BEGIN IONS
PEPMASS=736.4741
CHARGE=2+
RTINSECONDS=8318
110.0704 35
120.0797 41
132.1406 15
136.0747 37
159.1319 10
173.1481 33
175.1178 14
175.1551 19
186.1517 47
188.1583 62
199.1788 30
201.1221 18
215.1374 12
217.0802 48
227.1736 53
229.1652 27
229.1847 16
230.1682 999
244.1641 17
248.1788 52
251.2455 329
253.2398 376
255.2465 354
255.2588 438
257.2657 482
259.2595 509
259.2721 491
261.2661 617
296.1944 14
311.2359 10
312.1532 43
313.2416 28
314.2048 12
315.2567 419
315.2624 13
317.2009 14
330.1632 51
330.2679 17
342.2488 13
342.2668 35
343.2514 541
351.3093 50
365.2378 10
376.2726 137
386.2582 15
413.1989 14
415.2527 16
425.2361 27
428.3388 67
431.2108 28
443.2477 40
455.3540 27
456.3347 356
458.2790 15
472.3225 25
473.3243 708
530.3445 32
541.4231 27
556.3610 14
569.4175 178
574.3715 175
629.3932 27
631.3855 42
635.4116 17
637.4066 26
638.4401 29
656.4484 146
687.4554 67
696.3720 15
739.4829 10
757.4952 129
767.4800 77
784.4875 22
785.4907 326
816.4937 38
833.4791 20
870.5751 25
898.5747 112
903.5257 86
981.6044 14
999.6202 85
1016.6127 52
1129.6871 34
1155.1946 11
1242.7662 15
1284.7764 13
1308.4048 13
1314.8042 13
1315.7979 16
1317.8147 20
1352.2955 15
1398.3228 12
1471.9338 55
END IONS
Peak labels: y_1+ = 376.2726; y_2+ = 473.3243; y_3+ = 574.3715; y_4+ = 687.4554; y_5+ = 816.4937; y_6+ = 903.5257; y_7+ = 1016.6127; y_8+ = 1129.6871; b_1+ = 343.2514; b_2+ = 456.3347; b_3+ = 569.4175; b_4+ = 656.4484; b_5+ = 785.4907; b_6+ = 898.5747; b_7+ = 999.6202; y_3-H2O+ = 556.3610; b_4-H2O+ = 638.4401; b_5-H2O+ = 767.4800; b_7-H2O+ = 981.6044; a_1+ = 315.2567; a_2+ = 428.3388; a_3+ = 541.4231; a_5+ = 757.4952; a_6+ = 870.5751; p+ = 1471.9338; ILS-H2O internal = 296.1944; LSE-H2O internal = 312.1532; ILS internal = 314.2048; LSE internal = 330.1632; SEIT internal = 431.2108; ILSE internal = 443.2477; tag ion = 230.1682
Peptide candidates:
- [TMT6plex]-IILSEITPK[TMT6plex] [very high]
Modified residues: a TMT 6/10/11-plex tag on the N-terminus and a TMT 6/10/11-plex tag on K9; Molecular formula: C63[13C]8H124N12[15N]2O18; Precursor error: -6.2 ppm; Explained intensity: 51%; Backbone bonds with an ion: 8 of 8; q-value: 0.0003; From protein: Biotin--protein ligase (MGAL_10B013403, A0A8B6EU44); Residues: 71-79

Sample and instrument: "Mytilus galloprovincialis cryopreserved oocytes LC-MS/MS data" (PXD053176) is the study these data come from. The sample under study is from Mytilus galloprovincialis. Conditions of this sample: material: oocytes; multiplexed conditions: seawater control, DMSO 1.5 M, ethylene glycol 1.5 M, each cryoprotectant with flash freezing or monitored slow freezing; fraction: 7. Protein digestion was performed with trypsin. MS instrument: LTQ Orbitrap Elite.